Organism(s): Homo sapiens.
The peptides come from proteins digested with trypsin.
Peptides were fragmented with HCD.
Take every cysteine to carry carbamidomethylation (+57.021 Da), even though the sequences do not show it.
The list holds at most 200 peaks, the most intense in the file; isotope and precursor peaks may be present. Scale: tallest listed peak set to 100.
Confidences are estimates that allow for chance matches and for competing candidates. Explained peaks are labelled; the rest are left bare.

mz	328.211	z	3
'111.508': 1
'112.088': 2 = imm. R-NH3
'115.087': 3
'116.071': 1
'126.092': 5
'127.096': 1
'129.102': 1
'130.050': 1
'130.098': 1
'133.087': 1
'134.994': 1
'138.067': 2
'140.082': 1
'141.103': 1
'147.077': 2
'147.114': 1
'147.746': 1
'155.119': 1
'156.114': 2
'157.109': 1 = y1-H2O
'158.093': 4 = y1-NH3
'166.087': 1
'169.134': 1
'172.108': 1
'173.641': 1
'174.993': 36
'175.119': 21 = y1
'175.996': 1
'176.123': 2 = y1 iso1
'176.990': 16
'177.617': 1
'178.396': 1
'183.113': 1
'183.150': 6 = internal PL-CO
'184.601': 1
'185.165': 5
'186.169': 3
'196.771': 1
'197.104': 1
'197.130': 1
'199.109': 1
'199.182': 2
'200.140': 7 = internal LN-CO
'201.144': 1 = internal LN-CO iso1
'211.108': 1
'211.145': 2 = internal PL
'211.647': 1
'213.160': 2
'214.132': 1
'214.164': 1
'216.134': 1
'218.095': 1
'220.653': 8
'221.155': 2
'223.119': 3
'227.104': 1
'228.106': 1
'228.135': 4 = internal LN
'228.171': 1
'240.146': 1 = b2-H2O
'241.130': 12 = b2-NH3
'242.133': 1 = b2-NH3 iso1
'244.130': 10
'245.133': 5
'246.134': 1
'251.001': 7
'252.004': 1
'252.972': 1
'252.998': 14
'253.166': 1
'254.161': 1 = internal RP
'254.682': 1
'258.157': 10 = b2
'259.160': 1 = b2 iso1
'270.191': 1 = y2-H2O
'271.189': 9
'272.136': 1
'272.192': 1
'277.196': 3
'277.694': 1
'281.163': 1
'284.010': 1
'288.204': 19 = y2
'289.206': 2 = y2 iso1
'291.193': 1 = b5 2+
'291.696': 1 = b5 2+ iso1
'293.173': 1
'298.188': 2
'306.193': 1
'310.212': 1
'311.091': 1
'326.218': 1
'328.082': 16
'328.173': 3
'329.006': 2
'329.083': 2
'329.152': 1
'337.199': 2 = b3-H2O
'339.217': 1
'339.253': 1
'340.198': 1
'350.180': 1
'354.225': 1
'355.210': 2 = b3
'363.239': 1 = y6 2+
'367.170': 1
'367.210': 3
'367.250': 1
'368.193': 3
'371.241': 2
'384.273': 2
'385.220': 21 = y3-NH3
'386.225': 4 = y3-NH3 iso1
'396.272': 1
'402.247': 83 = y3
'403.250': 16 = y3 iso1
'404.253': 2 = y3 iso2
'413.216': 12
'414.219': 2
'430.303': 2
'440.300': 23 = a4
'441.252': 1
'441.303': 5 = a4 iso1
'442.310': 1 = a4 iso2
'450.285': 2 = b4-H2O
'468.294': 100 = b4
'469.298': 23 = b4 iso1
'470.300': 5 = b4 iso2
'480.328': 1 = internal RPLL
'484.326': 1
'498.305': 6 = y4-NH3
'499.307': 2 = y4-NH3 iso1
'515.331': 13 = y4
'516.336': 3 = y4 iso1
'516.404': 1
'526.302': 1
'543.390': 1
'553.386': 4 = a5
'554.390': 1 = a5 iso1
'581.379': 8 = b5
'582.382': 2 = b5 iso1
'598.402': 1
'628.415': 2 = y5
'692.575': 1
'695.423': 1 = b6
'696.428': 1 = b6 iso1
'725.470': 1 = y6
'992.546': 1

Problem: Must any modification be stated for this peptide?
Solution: Modifications to report: none.

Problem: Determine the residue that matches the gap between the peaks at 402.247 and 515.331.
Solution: Observed 113.084, residue mass 113.084, matched to leucine or isoleucine (L/I).

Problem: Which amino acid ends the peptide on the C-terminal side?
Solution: R (arginine).

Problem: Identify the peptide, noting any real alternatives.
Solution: {"TRPLLNIR": "99%"}

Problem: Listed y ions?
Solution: y1, y2, y3, y4, y5 and y6.

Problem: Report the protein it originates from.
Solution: Polycomb complex protein BMI-1 (BMI1, P35226), residues 63 to 70.

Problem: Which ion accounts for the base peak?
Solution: m/z 468.294 corresponds to b4, i.e. the first 4 residues (TRPL), charge 1+.

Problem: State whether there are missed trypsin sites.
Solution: No missed cleavages.